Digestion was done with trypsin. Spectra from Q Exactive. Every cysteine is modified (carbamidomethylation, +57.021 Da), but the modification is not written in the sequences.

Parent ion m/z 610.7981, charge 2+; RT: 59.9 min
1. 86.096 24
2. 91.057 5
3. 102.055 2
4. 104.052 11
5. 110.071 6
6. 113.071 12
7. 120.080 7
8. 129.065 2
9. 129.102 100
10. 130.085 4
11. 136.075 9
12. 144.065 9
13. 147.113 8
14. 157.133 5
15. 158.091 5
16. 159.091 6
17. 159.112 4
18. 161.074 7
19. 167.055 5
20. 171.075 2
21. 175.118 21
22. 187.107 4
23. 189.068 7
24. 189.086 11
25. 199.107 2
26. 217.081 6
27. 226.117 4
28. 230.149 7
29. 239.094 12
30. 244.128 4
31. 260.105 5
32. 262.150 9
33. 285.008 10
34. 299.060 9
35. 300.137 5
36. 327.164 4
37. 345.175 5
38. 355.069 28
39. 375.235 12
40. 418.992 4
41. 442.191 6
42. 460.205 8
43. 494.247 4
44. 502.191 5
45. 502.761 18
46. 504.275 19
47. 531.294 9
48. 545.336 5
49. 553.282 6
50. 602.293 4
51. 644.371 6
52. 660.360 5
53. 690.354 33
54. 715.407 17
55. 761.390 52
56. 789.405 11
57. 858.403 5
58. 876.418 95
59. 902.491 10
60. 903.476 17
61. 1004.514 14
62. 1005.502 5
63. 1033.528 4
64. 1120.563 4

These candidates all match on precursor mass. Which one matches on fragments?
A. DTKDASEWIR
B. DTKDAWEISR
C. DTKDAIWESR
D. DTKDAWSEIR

DTKDAWEISR, option B. Matches (b and y ions) = 10 for A, 13 for B, 11 for C and 11 for D.

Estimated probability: 99%
Assignments: 86.096 is imm L/I | 102.055 is imm E | 158.091 is y_1-NH3 | 159.091 is imm W | 175.118 is y_1 | 189.086 is a_2 | 217.081 is b_2 | 230.149 is internal TK | 244.128 is internal KD | 262.150 is y_2 | 327.164 is b_3-H2O | 345.175 is b_3 | 375.235 is y_3 | 442.191 is b_4-H2O | 460.205 is b_4 | 494.247 is y_8-NH3++ | 502.191 is internal DAWE | 502.761 is y_8++ | 504.275 is y_4 | 553.282 is y_9++ | 690.354 is y_5 | 761.390 is y_6 | 858.403 is y_7-H2O | 876.418 is y_7 | 1004.514 is y_8